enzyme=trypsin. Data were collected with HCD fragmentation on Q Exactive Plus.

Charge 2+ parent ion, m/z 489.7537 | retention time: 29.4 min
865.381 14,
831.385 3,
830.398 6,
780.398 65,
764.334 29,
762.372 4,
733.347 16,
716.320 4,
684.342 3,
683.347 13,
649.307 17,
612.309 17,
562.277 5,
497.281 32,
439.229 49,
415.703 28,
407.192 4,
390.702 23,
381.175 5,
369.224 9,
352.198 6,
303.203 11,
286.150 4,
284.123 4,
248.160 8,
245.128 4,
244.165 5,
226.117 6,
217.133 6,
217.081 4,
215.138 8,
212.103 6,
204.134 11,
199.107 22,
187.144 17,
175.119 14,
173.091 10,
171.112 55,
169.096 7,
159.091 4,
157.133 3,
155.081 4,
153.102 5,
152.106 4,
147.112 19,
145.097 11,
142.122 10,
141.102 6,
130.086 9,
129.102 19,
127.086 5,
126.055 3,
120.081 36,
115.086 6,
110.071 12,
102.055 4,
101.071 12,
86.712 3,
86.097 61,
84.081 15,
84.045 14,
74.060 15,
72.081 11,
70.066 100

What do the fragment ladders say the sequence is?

The precursor ion at m/z 489.7537 carries charge 2+, so its neutral mass is 977.493 Da.

y series, reading in from the C-terminus, initial value water plus a proton (19.018):
y1 175.119: +156.101 = R
y3 369.224: +194.105 = tentatively P + P
y? 497.281: +128.057 = a gap that could be Q, or A + G
y? 612.309: +115.028 = tentatively D
y? 683.347: +71.038 = A
y? 780.398: +97.051 = P
MH+ minus the last y ion: 198.10 = a gap that could be P + T

Reading, N- to C-terminus: <198.10>PA<115.028><128.057><194.105>R (unresolved stretches are given as masses).

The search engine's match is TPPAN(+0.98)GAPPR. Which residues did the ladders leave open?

The gap of 198.10 is TP, calculated 198.100.
The gap of 115.028 is N(+0.98), calculated 115.027.
The gap of 128.057 is GA, calculated 128.059.
The gap of 194.105 is PP, calculated 194.106.
Whole peptide: calculated 977.493 Da, measured 977.493.

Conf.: firm
Assignments:
ion	m/z
immonium P	70.066
a1	74.060
internal PA-CO	141.102
internal PA	169.096
a2	171.112
y1	175.119
b2	199.107
internal GAP	226.117
internal PAN(+0.98)	284.123
y3-NH3	352.198
y3	369.224
internal PPAN(+0.98)	381.175
y8^2	390.702
y9^2	439.229
y5	497.281
y6	612.309
y7	683.347
y8	780.398